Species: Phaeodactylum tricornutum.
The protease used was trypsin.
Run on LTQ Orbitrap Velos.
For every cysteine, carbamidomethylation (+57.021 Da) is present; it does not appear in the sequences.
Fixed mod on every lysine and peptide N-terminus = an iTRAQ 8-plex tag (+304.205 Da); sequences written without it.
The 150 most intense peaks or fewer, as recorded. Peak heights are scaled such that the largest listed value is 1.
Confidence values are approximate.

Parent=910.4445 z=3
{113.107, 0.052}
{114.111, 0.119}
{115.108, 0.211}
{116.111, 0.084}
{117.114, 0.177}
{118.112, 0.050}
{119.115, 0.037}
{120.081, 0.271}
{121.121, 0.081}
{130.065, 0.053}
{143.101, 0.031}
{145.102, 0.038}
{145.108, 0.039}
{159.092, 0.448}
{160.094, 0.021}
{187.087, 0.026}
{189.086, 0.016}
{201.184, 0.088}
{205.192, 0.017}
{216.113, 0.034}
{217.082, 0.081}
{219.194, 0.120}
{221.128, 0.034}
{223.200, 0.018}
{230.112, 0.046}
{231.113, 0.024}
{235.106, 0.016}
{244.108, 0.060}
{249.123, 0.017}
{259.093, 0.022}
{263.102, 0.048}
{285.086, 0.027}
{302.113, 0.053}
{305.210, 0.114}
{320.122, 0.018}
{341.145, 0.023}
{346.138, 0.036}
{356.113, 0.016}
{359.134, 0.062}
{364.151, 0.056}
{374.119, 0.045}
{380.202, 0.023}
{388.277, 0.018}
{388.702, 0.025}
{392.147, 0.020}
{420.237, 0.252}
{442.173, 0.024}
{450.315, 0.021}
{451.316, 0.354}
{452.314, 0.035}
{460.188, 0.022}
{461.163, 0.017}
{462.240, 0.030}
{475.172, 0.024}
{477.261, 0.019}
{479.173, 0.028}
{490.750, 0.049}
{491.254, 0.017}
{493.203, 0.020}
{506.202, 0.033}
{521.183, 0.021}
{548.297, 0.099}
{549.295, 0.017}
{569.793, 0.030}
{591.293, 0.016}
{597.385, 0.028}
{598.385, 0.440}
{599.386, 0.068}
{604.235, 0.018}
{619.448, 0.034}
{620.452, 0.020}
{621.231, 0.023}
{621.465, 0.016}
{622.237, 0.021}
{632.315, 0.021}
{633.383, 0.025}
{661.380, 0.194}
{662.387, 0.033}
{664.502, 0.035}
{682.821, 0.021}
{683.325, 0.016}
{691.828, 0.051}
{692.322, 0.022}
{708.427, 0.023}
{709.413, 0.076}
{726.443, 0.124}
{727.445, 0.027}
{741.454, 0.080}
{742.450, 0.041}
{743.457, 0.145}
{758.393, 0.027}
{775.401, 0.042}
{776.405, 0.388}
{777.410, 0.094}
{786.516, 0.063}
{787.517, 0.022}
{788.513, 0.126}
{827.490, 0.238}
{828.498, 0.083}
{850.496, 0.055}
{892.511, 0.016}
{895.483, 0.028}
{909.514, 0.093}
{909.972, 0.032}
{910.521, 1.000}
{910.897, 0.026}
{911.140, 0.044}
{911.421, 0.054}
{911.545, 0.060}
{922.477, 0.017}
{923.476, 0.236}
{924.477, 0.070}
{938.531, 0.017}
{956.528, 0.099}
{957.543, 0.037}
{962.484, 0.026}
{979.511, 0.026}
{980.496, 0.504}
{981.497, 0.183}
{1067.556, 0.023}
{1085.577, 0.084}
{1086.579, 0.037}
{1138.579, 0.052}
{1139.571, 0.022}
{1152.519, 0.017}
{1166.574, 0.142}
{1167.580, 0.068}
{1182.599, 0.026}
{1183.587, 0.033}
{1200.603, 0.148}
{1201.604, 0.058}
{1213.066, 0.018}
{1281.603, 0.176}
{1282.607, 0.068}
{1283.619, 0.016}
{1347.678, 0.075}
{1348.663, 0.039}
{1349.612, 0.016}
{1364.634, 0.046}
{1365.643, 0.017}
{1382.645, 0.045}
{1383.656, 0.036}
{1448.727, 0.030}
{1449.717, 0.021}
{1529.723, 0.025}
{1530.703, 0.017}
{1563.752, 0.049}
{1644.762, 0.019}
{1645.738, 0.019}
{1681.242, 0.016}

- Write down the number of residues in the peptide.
  The peptide has 18 residues.

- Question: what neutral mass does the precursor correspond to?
  Take the m/z, subtract 1.00728, multiply what remains by 3, and you get 2728.312 Da.

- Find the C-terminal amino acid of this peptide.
  Residue: lysine (K).

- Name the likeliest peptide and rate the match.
  N[+0.9840]GAIDFGWDTFDEETQFK 99%

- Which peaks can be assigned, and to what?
  451.316 -> y1 | 598.385 -> y2 | 726.443 -> y3 | 827.490 -> y4 | 956.528 -> y5 | 1085.577 -> y6 | 1200.603 -> y7 | 1347.678 -> y8 | 1448.727 -> y9 | 1563.752 -> y10 | 420.237 -> b1 | 477.261 -> b2 | 548.297 -> b3 | 661.380 -> b4 | 776.405 -> b5 | 923.476 -> b6 | 980.496 -> b7 | 1166.574 -> b8 | 1281.603 -> b9 | 1382.645 -> b10 | 1529.723 -> b11 | 1644.762 -> b12 | 709.413 -> y3-NH3 | 938.531 -> y5-H2O | 1067.556 -> y6-H2O | 1182.599 -> y7-H2O | 1183.587 -> y7-NH3 | 758.393 -> b5-H2O | 962.484 -> b7-H2O | 1364.634 -> b10-H2O | 633.383 -> a4 | 895.483 -> a6 | 1138.579 -> a8 | 189.086 -> internal DT-CO | 216.113 -> internal GW-CO | 217.082 -> internal DT | 221.128 -> internal TF-CO | 230.112 -> internal TQ | 231.113 -> internal TF-H2O | 235.106 -> internal DF-CO | 244.108 -> internal GW | 249.123 -> internal TF | 259.093 -> internal EE | 263.102 -> internal DF | 302.113 -> internal WD | 320.122 -> internal DFG | 346.138 -> internal DTF-H2O | 359.134 -> internal GWD | 364.151 -> internal DTF | 374.119 -> internal DEE | 392.147 -> internal FDE | 479.173 -> internal DTFD | 506.202 -> internal DFGW | 521.183 -> internal FDEE | 159.092 -> imm W | 305.210 -> whole tag | 113.107 -> reporter ion | 114.111 -> reporter ion | 115.108 -> reporter ion | 116.111 -> reporter ion | 117.114 -> reporter ion | 118.112 -> reporter ion | 119.115 -> reporter ion | 121.121 -> reporter ion | 160.094 -> imm W isotope | 549.295 -> b3 isotope | 599.386 -> y2 isotope | 662.387 -> b4 isotope | 727.445 -> y3 isotope | 777.410 -> b5 isotope | 828.498 -> y4 isotope | 924.477 -> b6 isotope | 981.497 -> b7 isotope | 1086.579 -> y6 isotope | 1167.580 -> b8 isotope | 1201.604 -> y7 isotope | 1282.607 -> b9 isotope | 1283.619 -> b9 2nd isotope | 1365.643 -> b10-H2O isotope | 1383.656 -> b10 isotope

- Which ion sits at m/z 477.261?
  The m/z 477.261 peak is b2, meaning the first 2 residues (NG), charge 1+.